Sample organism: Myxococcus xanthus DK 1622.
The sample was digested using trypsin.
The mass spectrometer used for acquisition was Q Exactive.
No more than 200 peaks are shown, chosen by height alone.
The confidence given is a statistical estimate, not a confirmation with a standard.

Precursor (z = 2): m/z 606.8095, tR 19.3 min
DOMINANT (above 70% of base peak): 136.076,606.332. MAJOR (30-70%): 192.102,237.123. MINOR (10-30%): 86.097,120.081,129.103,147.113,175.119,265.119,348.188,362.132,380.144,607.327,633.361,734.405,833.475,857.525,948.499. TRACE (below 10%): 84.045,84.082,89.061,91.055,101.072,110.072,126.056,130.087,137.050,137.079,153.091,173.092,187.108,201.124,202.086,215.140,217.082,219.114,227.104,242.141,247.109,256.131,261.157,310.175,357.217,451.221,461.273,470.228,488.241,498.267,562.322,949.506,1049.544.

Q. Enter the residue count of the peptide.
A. Residue count: 11.

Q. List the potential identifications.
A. YTDVTATISNK
Est. probability: 0.99

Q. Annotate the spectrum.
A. [(147.113, "y1"), (261.157, "y2"), (348.188, "y3"), (461.273, "y4"), (562.322, "y5"), (633.361, "y6"), (734.405, "y7"), (833.475, "y8"), (948.499, "y9"), (1049.544, "y10"), (265.119, "b2"), (380.144, "b3"), (129.103, "y1-H2O"), (130.087, "y1-NH3"), (247.109, "b2-H2O"), (362.132, "b3-H2O"), (237.123, "a2"), (173.092, "int TA"), (201.124, "int VT"), (215.140, "int TI"), (217.082, "int TD"), (84.082, "imm(K-NH3)"), (86.097, "imm(L/I)"), (136.076, "imm(Y)"), (137.079, "imm(Y) isotope"), (949.506, "y9 isotope")]